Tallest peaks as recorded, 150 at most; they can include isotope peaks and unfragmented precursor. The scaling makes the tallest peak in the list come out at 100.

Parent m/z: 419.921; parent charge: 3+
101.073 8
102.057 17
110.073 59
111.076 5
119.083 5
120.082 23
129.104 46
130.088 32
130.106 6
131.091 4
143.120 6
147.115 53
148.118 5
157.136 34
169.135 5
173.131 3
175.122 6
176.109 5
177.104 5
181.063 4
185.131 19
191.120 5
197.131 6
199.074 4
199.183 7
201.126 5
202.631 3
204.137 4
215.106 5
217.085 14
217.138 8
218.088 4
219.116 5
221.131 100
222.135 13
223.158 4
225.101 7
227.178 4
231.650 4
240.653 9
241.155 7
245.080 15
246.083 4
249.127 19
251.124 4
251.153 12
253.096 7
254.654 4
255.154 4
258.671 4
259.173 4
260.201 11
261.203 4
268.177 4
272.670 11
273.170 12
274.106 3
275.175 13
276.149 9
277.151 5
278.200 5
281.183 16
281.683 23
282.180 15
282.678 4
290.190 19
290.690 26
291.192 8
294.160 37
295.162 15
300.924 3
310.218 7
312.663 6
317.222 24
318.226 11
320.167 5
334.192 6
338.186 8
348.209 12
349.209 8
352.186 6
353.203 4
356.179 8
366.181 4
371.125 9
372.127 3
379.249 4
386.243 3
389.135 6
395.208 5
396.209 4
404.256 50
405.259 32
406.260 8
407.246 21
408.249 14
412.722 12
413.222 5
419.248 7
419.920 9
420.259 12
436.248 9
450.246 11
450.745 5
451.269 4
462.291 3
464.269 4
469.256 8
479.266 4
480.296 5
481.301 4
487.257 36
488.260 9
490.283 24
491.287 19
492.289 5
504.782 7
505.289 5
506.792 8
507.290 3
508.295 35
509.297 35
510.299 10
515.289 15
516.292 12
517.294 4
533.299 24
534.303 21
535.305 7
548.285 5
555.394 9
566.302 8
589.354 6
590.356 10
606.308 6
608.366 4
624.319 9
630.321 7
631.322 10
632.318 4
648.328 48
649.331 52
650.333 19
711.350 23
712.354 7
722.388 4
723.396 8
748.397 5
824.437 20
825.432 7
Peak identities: y1 = 147.115 | y5 = 555.394 | y5^2 = 278.200 | b2 = 253.096 | b3 = 366.181 | b4 = 479.266 | b5 = 566.302 | b6^2 = 352.186 | b8^2 = 450.246 | b9^2 = 506.792 | y1-H2O = 129.104 | y1-NH3 = 130.088 | b5-H2O = 548.285 | a2 = 225.101 | a3 = 338.186 | a4 = 451.269 | precursor^3 = 419.920 | imm. H = 110.073 | imm. H iso1 = 111.076 | y1-H2O iso1 = 130.106 | y1-NH3 iso1 = 131.091 | y1 iso1 = 148.118 | b8^2 iso1 = 450.745 | b9^2 iso1 = 507.290
Hits:
#1 HDLLSHPVLVK 99%
PTMs: none | Formula: C58H96N16O15 | Monoisotopic mass: 1256.7241 Da | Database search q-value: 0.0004 | Precursor neutral mass: 1256.741 Da | Order not fixed by the main ion series: H1-D2, P7-V8
Likely interfering peptide: GVHLTVDESGLK (3+), giving y2 = 260.201 | b3 = 294.160 | y3 = 317.222 | y4 = 404.256 | b4 = 407.246 | b5 = 508.295 | y5 = 533.299 | y6 = 648.328 | b7 = 722.388

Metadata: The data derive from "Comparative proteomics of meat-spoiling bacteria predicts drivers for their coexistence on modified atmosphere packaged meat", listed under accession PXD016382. Sample details: material: bacterial cells; medium: meat simulation medium; time: exponential growth phase. Proteolysis: trypsin. Spectra were acquired by HCD fragmentation; the instrument was Q Exactive HF-X.